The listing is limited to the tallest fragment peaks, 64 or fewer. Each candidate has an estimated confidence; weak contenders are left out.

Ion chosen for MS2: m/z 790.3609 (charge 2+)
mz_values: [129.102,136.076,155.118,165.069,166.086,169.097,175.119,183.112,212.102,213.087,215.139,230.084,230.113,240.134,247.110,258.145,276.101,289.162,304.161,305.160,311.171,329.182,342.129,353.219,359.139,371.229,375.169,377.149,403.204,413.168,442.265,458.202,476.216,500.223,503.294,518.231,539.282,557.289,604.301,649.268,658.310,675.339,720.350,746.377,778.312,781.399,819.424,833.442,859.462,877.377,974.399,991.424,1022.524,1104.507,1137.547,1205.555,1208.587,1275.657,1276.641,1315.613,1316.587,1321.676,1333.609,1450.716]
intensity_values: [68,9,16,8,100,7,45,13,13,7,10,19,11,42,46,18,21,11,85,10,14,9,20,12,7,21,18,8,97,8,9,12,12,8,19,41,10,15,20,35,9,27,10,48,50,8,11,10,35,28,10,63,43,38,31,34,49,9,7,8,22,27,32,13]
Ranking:
  VM(ox)QTLNVEMN(deam)NNR (probable)
Mods: oxidation on M2 and deamidation on N10
Formula: C62H106N20O24S2
Theoretical neutral mass: 1578.7130 Da
Precursor mass error: -3.7 ppm
Backbone bonds with an ion: 11 of 12
From protein: Testicular spindle-associated protein SHCBP1L (Shcbp1l, Q3TTP0)
Protein positions: 613-625
Precursor neutral mass: 1578.707 Da
What each peak is: 175.119 y1 | 183.112 b2-CH4SO | 247.110 b2 | 289.162 y2 | 311.171 b3-CH4SO | 329.182 int(TLN) | 359.139 int(M(ox)QT-H2O) | 375.169 b3 | 377.149 int(M(ox)QT) | 403.204 y3 | 458.202 b4-H2O | 476.216 b4 | 500.223 y4-H2O | 518.231 y4 | 649.268 y5 | 658.310 y11-H2O(2+) | 778.312 y6 | 877.377 y7 | 974.399 y8-NH3 | 991.424 y8 | 1104.507 y9 | 1205.555 y10 | 1315.613 y11-H2O | 1316.587 y11-NH3 | 1333.609 y11

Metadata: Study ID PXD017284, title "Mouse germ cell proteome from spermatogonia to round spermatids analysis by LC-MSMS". The specimen is from Mus musculus. Conditions of this sample: material: male germ cells; time: round spermatids; fraction: fraction 1. Protein cleavage by trypsin. Mass spectrometer Q Exactive HF, fragmentation HCD.